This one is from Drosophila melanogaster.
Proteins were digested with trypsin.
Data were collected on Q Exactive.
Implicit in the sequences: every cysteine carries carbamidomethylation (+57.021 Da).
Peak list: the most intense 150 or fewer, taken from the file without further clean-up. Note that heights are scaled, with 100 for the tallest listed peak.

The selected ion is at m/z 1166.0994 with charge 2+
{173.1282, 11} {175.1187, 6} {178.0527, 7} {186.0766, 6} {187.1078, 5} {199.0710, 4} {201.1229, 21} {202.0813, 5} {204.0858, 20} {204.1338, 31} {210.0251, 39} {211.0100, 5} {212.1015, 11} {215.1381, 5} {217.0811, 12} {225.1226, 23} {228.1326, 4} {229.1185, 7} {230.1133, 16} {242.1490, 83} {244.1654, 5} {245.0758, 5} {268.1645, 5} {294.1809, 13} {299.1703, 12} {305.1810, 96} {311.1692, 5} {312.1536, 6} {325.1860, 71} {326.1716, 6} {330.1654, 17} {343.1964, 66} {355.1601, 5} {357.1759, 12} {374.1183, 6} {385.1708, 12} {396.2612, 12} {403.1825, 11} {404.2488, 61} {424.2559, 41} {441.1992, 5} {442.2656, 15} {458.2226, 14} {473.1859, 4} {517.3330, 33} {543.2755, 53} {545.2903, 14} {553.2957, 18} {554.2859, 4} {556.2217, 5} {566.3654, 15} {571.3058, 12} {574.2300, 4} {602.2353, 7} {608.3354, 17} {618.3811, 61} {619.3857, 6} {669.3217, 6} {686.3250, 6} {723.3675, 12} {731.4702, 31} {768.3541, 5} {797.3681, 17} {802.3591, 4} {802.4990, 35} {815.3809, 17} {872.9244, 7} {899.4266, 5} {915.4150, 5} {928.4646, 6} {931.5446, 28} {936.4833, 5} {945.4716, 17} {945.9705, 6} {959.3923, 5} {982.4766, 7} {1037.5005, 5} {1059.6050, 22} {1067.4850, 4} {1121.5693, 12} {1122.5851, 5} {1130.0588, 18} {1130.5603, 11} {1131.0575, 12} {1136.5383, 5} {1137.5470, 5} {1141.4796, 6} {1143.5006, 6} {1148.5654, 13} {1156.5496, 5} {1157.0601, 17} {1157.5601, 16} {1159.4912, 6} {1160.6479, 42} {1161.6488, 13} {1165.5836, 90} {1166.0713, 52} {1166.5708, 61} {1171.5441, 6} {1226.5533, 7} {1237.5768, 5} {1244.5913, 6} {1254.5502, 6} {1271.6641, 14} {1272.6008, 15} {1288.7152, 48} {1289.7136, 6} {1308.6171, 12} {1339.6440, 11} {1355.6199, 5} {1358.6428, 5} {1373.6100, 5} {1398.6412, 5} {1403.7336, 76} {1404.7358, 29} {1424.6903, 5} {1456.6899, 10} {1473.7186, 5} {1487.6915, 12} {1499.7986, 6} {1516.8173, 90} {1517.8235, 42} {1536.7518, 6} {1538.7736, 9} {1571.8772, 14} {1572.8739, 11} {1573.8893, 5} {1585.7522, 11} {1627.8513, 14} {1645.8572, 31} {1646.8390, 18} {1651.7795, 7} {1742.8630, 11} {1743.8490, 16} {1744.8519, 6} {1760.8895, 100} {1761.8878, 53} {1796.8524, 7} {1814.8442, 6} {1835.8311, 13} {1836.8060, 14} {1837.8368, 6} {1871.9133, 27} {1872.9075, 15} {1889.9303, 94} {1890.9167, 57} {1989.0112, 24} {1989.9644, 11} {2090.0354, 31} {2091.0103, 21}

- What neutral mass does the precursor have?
  2330.184 Da, the result of (m/z minus 1.00728) times 2.

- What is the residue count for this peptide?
  The peptide has 21 residues.

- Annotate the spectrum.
  - internal TV-CO, 173.13
- y2-NH3, 187.11
- internal TV, 201.12
- y2, 204.13
- internal QT-H2O, 212.10
- internal LT, 215.14
- internal EN(+0.98)-CO, 217.08
- b2-NH3, 225.12
- internal VE, 229.12
- internal QT, 230.11
- b2, 242.15
- internal EN(+0.98), 245.08
- y3, 305.18
- internal TVE-H2O, 312.15
- b3-H2O, 325.19
- b3-NH3, 326.17
- internal TVE, 330.17
- b3, 343.20
- internal LDQ, 357.18
- internal EN(+0.98)E, 374.12
- y4, 404.25
- b4-H2O, 424.26
- b4, 442.27
- internal QTVE, 458.22
- internal VEN(+0.98)E, 473.19
- y5, 517.33
- b5-H2O, 553.30
- b5-NH3, 554.29
- b5, 571.31
- y6, 618.38
- y6 isotope, 619.39
- y7, 731.47
- b7-H2O, 797.37
- y8, 802.50
- b7, 815.38
- b8, 928.46
- y9, 931.54
- y17++, 945.47
- y17++ isotope, 945.97
- y10, 1059.61
- y11, 1160.65
- y11 isotope, 1161.65
- b10, 1171.54
- a11, 1244.59
- b11, 1272.60
- y12, 1288.72
- y12 isotope, 1289.71
- y13, 1403.73
- y13 isotope, 1404.74
- y14-NH3, 1499.80
- y14, 1516.82
- y14 isotope, 1517.82
- y15-H2O, 1627.85
- y15, 1645.86
- y16-H2O, 1742.86
- y16-NH3, 1743.85
- y16-NH3 isotope, 1744.85
- y16, 1760.89
- y16 isotope, 1761.89
- b16-H2O, 1796.85
- b16, 1814.84
- y17-H2O, 1871.91
- y17-H2O isotope, 1872.91
- y17, 1889.93
- y18, 1989.01
- y19, 2090.04

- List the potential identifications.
  IQTVEN(+0.98)ELDQTQEALTLVTGK
Posterior probability: 0.99

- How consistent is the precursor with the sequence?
  Using the theoretical m/z of 1166.0999, one obtains an error of -0.5 ppm.